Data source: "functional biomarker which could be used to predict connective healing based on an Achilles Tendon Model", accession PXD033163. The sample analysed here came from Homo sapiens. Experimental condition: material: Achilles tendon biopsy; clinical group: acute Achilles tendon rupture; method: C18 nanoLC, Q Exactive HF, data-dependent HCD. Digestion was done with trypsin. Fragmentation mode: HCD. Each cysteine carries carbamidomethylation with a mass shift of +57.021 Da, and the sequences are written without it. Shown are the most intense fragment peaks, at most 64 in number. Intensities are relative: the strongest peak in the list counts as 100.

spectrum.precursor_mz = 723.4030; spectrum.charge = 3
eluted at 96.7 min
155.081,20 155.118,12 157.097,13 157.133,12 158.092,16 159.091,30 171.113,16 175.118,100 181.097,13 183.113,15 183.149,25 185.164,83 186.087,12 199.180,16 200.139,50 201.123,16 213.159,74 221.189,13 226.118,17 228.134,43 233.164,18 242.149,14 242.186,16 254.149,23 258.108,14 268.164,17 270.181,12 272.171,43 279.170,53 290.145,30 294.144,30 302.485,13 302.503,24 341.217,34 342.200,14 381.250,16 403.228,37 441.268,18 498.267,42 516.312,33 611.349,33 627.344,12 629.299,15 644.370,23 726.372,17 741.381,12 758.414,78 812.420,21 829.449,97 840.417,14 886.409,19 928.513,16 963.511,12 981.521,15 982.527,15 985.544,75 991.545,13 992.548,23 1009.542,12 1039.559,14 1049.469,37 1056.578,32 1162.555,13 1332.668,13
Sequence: VLLDLQETSLAGVANQLLDR
P(correct): 99%
Modifications: none | Error: +1.1 ppm | Share of listed intensity explained: 57% | Species: Homo sapiens | Precursor neutral mass: 2167.187 Da | Order taken from the database: V1-L2, L3-D4, L5-L10
Peaks accounted for: 175.118 = y1; 829.449 = y7; 185.164 = a2; 758.414 = y6; 985.544 = y9; 213.159 = b2; 228.134 = internal AGV; 403.228 = y3; 341.217 = internal LAGV; 516.312 = y4; 1056.578 = y10; 290.145 = y2; 644.370 = y5; 812.420 = y7-17; 441.268 = b4; 201.123 = internal SL; 928.513 = y8; 158.092 = y1-17; 171.113 = internal VA; 982.527 = b9-18 iso1; 183.113 = internal SL-18; 981.521 = b9-18; 242.149 = internal LQ; 1039.559 = y10-17; 342.200 = internal LLD; 258.108 = internal QE; 157.097 = internal GV; 186.087 = internal AN; 741.381 = y6-17; 627.344 = y5-17